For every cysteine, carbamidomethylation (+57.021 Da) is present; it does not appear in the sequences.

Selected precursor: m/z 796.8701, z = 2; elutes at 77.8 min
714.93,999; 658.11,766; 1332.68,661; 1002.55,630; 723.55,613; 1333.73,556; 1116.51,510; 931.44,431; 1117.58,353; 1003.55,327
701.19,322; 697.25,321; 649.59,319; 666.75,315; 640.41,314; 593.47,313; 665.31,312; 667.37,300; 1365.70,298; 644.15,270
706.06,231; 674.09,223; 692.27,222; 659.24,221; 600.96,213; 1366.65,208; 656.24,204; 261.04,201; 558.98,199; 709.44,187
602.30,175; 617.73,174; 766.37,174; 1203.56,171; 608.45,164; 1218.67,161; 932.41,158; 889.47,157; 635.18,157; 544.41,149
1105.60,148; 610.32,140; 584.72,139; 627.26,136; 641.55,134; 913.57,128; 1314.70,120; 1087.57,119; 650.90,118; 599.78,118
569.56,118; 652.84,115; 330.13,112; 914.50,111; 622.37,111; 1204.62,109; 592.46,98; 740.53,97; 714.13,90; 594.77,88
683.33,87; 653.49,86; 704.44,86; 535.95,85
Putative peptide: VQFGHAGSFANSELE
ID confidence: 99%
Modifications: none | Chemical formula: C70H101N19O24 | Mass error: -0.7 ppm | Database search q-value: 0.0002 | From protein: Probable ATP-citrate synthase subunit 1 (SPBC1703.07, Q9P7W3) | Position in protein: 276-290 | Organism: Schizosaccharomyces pombe | Order not shown by the fragments: V1-Q2, G4-A6, G7-F9
Ions assigned: 558.98 [b11^2+] | 602.30 [b12^2+] | 622.37 [b6-H2O] | 640.41 [b6] | 641.55 [b6 iso1] | 683.33 [y13^2+] | 723.55 [b14^2+] | 766.37 [b8-H2O] | 913.57 [b9-H2O] | 931.44 [b9] | 932.41 [b9 iso1] | 1002.55 [b10] | 1003.55 [b10 iso1] | 1116.51 [b11] | 1117.58 [b11 iso1] | 1203.56 [b12] | 1204.62 [b12 iso1] | 1218.67 [y12] | 1314.70 [b13-H2O] | 1332.68 [b13] | 1333.73 [b13 iso1] | 1365.70 [y13] | 1366.65 [y13 iso1]

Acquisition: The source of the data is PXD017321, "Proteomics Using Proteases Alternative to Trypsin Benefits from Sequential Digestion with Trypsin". Sample from Schizosaccharomyces pombe OY26. Experimental condition: strain: oy26; material: whole cell lysate; extract: in-gel digest with GluC. Protease: Glu-C. The fragmentation method was CID, and the measurements were made on LTQ Orbitrap Elite. MS2 resolution: low (0.5 m/z tolerance).